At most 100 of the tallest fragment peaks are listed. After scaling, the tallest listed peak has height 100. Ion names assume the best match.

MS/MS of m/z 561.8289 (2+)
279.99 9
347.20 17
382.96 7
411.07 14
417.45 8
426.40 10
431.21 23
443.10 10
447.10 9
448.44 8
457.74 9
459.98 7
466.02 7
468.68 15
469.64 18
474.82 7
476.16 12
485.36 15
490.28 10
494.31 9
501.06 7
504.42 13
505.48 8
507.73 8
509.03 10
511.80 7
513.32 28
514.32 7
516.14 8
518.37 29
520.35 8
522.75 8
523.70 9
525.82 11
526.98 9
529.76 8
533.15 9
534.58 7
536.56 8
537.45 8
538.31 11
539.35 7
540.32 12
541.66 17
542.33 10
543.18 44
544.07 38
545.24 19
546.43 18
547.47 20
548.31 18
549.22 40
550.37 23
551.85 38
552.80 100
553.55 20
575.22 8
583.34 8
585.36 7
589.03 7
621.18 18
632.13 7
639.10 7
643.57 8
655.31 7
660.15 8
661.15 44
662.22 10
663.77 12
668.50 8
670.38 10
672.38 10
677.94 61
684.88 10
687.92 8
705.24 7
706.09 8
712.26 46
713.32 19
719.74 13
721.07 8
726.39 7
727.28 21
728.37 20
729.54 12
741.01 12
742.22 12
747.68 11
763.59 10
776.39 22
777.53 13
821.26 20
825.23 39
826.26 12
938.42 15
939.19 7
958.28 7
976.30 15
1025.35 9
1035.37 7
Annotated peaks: 347.20 (y3 +SLK) | 575.22 (y5 +LD) | 712.26 (y6 +H) | 825.23 (y7 +L) | 938.42 (y8 +I) | 1025.35 (y9 +S) | 513.32 (y9^2) | 411.07 (b4) | 661.15 (b6 +HL) | 776.39 (b7 +D) | 976.30 (b9 +SL) | 279.99 (b3-H2O) | 958.28 (b9-H2O) | 552.80 (prec-H2O^2) | 662.22 (b6 iso1) | 713.32 (y6 iso1) | 777.53 (b7 iso1) | 826.26 (y7 iso1)
Candidate peptides:
1. PSILHLDSLK, probability 99%
Modifications: none | Precursor error: -1.1 ppm | Matched intensity: 29% | Bonds covered: 8 of 9 | Source protein: UTP--glucose-1-phosphate uridylyltransferase (KP509_39G026800, A0A8T2PZY5) | Position in protein: 419-428 | Organism: Ceratopteris richardii | Neutral mass: 1121.643 Da | Specificity: one end was not made by the enzyme | Residues the ladder does not order: S8-L9

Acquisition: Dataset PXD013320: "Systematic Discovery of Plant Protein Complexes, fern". This sample is of Ceratopteris richardii origin. Experimental condition: run type: fraction series; material: frond extract; extract: native extract, size exclusion chromatography. Digestion of the proteins employed trypsin. Acquired on Orbitrap Fusion. Fragments were measured at unit resolution, so match them within 0.5 m/z.